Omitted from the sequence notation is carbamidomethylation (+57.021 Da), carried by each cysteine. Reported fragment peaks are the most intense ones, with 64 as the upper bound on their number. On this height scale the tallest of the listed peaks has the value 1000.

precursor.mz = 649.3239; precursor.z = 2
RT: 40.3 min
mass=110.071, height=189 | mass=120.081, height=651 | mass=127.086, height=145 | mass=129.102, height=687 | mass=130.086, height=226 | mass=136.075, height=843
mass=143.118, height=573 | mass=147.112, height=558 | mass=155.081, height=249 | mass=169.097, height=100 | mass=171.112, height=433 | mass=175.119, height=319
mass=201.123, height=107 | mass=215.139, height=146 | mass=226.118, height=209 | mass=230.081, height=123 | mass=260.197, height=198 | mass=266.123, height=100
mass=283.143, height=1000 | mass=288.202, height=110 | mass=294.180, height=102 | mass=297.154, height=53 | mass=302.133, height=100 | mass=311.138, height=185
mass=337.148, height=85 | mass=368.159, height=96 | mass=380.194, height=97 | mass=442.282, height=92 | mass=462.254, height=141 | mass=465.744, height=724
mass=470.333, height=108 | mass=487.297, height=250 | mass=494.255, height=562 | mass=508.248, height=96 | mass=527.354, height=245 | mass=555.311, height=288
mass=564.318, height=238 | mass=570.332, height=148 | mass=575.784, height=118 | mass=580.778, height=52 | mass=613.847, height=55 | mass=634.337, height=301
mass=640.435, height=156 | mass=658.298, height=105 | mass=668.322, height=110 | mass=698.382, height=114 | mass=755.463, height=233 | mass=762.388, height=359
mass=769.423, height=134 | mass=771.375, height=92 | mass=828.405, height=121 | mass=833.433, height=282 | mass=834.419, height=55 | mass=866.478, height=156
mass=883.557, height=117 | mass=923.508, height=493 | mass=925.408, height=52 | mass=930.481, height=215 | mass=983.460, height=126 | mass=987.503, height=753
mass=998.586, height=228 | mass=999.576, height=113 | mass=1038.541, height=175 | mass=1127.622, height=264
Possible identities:
* FYGPAQM[Oxidation]AQIR: near certain
Precursor error: +3.7 ppm | Share of listed intensity explained: 54% | Cleavages seen: 9 of 10 | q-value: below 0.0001
Labelled peaks:
mass=110.071, height=189 = n/a | mass=120.081, height=651 = F immonium | mass=127.086, height=145 = int(GP-28) | mass=129.102, height=687 = n/a | mass=130.086, height=226 = n/a | mass=136.075, height=843 = Y immonium
mass=143.118, height=573 = n/a | mass=147.112, height=558 = n/a | mass=155.081, height=249 = int(GP) | mass=169.097, height=100 = int(PA) | mass=171.112, height=433 = n/a | mass=175.119, height=319 = y1
mass=201.123, height=107 = n/a | mass=215.139, height=146 = n/a | mass=226.118, height=209 = int(GPA) | mass=230.081, height=123 = n/a | mass=260.197, height=198 = n/a | mass=266.123, height=100 = n/a
mass=283.143, height=1000 = a2 | mass=288.202, height=110 = y2 | mass=294.180, height=102 = n/a | mass=297.154, height=53 = int(PAQ) | mass=302.133, height=100 = n/a | mass=311.138, height=185 = b2
mass=337.148, height=85 = n/a | mass=368.159, height=96 = b3 | mass=380.194, height=97 = n/a | mass=442.282, height=92 = n/a | mass=462.254, height=141 = y9-64(2+) | mass=465.744, height=724 = y8(2+)
mass=470.333, height=108 = n/a | mass=487.297, height=250 = y4 | mass=494.255, height=562 = y9(2+) | mass=508.248, height=96 = n/a | mass=527.354, height=245 = n/a | mass=555.311, height=288 = n/a
mass=564.318, height=238 = n/a | mass=570.332, height=148 = y5-64 | mass=575.784, height=118 = y10(2+) | mass=580.778, height=52 = n/a | mass=613.847, height=55 = n/a | mass=634.337, height=301 = y5
mass=640.435, height=156 = n/a | mass=658.298, height=105 = n/a | mass=668.322, height=110 = n/a | mass=698.382, height=114 = n/a | mass=755.463, height=233 = n/a | mass=762.388, height=359 = y6
mass=769.423, height=134 = n/a | mass=771.375, height=92 = n/a | mass=828.405, height=121 = n/a | mass=833.433, height=282 = y7 | mass=834.419, height=55 = n/a | mass=866.478, height=156 = y8-64
mass=883.557, height=117 = n/a | mass=923.508, height=493 = y9-64 | mass=925.408, height=52 = n/a | mass=930.481, height=215 = y8 | mass=983.460, height=126 = n/a | mass=987.503, height=753 = y9
mass=998.586, height=228 = n/a | mass=999.576, height=113 = n/a | mass=1038.541, height=175 = n/a | mass=1127.622, height=264 = n/a

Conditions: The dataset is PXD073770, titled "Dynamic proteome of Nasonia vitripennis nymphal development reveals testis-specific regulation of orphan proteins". The sample is from Nasonia vitripennis. Protease used: trypsin. Tandem mass spectra were obtained on Q Exactive HF.